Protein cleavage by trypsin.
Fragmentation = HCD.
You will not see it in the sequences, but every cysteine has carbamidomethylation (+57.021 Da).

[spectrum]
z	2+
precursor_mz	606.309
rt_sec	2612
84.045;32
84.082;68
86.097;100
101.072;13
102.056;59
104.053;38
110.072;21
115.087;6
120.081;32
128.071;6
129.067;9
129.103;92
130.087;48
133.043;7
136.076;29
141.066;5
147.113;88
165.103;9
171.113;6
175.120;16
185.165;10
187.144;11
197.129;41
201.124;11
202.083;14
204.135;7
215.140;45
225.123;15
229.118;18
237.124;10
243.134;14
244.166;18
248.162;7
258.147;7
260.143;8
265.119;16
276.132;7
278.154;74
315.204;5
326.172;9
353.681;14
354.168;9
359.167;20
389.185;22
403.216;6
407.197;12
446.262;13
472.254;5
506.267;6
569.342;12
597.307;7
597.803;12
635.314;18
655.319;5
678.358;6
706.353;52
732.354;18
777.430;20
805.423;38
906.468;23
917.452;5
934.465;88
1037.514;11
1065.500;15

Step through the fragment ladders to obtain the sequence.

The precursor ion (m/z 606.309, charge 2+) has a neutral mass of 1210.603 Da.

y ions: C-terminus first, starting mass water plus a proton (19.018):
y1 147.113: +128.095 = K
y2 278.154: +131.041 = M
y3 407.197: +129.043 = E
y4 506.267: +99.070 = V
From the last y ion to the whole peptide (MH+): 705.34 = residues not identified by this step

Stepping through the b ions from the N-terminus, beginning from a proton (1.007):
b? 359.167: +358.160 = residues not identified by this step
b? 472.254: +113.087 = L/I
b? 635.314: +163.060 = Y
b? 706.353: +71.039 = A
b? 805.423: +99.070 = V
b? 934.465: +129.042 = E
b? 1065.500: +131.035 = M
Last b ion to whole peptide (MH+, less water): 128.10 = K

Partial sequence: [358.160 Da]LYAVEMK. L is written for L/I.

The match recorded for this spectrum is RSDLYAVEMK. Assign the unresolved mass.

Gap 358.160 -> RSD (358.160)
Calculated mass 1210.602 Da; observed 1210.603 Da.

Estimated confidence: 99%
Peak assignments: immonium L/I (86.097) | y1-18 (129.103) | y1 (147.113) | b8 (934.465) | y2 (278.154) | immonium K-17 (84.082) | immonium E (102.056) | b6 (706.353) | y1-17 (130.087) | immonium M (104.053) | b7 (805.423) | immonium E-18 (84.045) | immonium Y (136.076) | a8 (906.468) | y3-18 (389.185) | a7 (777.430) | b3 (359.167) | b5 (635.314) | int. DL (229.118) | b9 (1065.500) | b6^2+ (353.681) | y3 (407.197) | a9 (1037.514) | int. DL-28 (201.124) | y2-18 (260.143) | p-18^2+ (597.307) | int. AV (171.113) | y4 (506.267) | b7^2+ (403.216) | a6 (678.358) | b4 (472.254)